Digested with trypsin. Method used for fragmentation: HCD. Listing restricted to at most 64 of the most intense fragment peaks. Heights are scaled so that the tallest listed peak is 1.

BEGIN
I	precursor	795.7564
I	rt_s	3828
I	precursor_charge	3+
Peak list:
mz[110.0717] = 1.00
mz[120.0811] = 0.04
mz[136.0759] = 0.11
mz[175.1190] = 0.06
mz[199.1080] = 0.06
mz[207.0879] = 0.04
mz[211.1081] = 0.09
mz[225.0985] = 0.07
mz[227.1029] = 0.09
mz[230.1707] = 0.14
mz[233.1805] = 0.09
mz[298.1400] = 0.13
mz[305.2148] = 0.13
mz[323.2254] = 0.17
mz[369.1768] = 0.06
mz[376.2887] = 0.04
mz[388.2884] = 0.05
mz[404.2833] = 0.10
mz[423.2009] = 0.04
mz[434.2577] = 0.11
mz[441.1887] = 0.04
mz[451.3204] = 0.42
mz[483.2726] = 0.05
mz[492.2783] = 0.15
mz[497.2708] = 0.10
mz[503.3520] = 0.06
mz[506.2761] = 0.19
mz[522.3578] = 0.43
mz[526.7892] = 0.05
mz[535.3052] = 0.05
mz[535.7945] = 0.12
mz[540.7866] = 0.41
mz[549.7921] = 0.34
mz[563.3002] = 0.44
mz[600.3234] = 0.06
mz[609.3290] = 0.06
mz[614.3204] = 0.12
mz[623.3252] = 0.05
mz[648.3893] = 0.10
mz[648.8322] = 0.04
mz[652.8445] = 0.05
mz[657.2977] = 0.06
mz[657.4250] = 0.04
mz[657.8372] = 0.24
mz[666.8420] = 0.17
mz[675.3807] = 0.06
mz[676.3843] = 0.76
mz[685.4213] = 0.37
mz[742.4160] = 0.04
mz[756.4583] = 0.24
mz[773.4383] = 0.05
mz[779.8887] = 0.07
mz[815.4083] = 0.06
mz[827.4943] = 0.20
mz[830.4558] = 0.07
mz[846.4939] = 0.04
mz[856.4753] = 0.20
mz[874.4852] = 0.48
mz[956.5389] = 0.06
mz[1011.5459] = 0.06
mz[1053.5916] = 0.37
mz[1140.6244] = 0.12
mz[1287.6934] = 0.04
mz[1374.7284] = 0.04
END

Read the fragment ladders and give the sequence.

Converting the precursor at m/z 795.7564 (3+) to neutral mass gives 2384.247 Da.

Starting from water plus a proton (19.018), the y series reads from the C-terminus:
y1 451.3204: +432.3026 = K(+304.21)
y2 522.3578: +71.0374 = A
y3 685.4213: +163.0635 = Y
y4 756.4583: +71.0370 = A
y5 827.4943: +71.0360 = A
y6 956.5389: +129.0446 = E
y7 1053.5916: +97.0527 = P
y8 1140.6244: +87.0328 = S
y9 1287.6934: +147.0690 = F
y10 1374.7284: +87.0350 = S
Interval from the last y ion to the full peptide (MH+): 1010.53 = residues left unassigned

Take a proton (1.007) as the start and read the b series from the N-terminus:
b1 434.2577: +433.2504 = E with the terminal +304.21
b2 563.3002: +129.0425 = E
b3 676.3843: +113.0841 = L/I
b4 773.4383: +97.0540 = P
b5 874.4852: +101.0469 = T
b6 1011.5459: +137.0607 = H

The spectrum matches (tmtpro)-EEIPTHSFSPEAAYAK(tmtpro), whose calculated mass is 2384.251 Da. The masses do not tell L from I, so that choice is not read from the ladders.

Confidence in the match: 99%
Ions assigned: immonium H 110.07; immonium F 120.08; immonium Y 136.08; internal PT 199.11; internal HS-H2O 207.09; internal HS 225.10; internal PE 227.10; internal PEA 298.14; cleaved tag 305.21; internal PEAA 369.18; internal PTHS 423.20; b1 434.26; y1 451.32; b6-H2O(2+) 497.27; b6(2+) 506.28; y2 522.36; a2 535.31; b7-H2O(2+) 540.79; b7(2+) 549.79; b2 563.30; b8-H2O(2+) 614.32; b8(2+) 623.33; a3 648.39; internal PTHSFS 657.30; b9-H2O(2+) 657.84; b9(2+) 666.84; b3 676.38; y3 685.42; y4 756.46; b4 773.44; b11(2+) 779.89; b12(2+) 815.41; y5 827.49; a5 846.49; b5-H2O 856.48; b5 874.49; y6 956.54; b6 1011.55; y7 1053.59; y8 1140.62; y9 1287.69; y10 1374.73